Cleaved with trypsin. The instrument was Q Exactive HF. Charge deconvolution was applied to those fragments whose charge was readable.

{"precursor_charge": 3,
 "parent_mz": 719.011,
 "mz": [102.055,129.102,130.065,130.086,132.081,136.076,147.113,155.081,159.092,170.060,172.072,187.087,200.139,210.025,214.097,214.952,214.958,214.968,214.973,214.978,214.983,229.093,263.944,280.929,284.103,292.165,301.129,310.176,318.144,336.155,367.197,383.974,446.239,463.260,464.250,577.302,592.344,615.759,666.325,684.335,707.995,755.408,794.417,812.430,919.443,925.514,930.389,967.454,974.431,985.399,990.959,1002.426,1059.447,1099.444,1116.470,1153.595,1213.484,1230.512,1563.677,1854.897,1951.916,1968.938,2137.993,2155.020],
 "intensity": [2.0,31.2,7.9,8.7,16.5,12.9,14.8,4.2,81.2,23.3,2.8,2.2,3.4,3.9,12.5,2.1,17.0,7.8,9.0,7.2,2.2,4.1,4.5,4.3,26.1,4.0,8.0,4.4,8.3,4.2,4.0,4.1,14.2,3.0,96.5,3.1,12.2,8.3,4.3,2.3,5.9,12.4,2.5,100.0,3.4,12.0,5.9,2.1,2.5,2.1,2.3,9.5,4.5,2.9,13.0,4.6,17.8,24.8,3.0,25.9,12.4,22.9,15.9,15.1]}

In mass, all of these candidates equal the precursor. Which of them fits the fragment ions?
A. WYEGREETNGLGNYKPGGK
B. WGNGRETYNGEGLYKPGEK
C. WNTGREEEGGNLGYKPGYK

Candidate C, WNTGREEEGGNLGYKPGYK. For the b and y ions, the match counts are 3 for A, 2 for B and 20 for C.

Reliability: confident
Peak annotations: 147.11 = y1, 310.18 = y2, 367.20 = y3, 464.25 = y4, 592.34 = y5, 755.41 = y6, 812.43 = y7, 925.51 = y8, 463.26 = y8 2+, 1153.60 = y11, 577.30 = y11 2+, 1854.90 = y17, 1968.94 = y18, 301.13 = b2, 1002.43 = b8, 1059.45 = b9, 1116.47 = b10, 1230.51 = b11, 615.76 = b11 2+, 1563.68 = b14, 129.10 = y1-H2O, 130.09 = y1-NH3, 292.17 = y2-H2O, 446.24 = y4-H2O, 919.44 = y17-NH3 2+, 1951.92 = y18-NH3, 284.10 = b2-NH3, 985.40 = b8-NH3, 1099.44 = b10-NH3, 1213.48 = b11-NH3, 974.43 = a8, 2155.02 = prec, 155.08 = int. PG, 172.07 = int. GN, 229.09 = int. GGN, 318.14 = int. PGY, 102.06 = immonium E, 136.08 = immonium Y, 159.09 = immonium W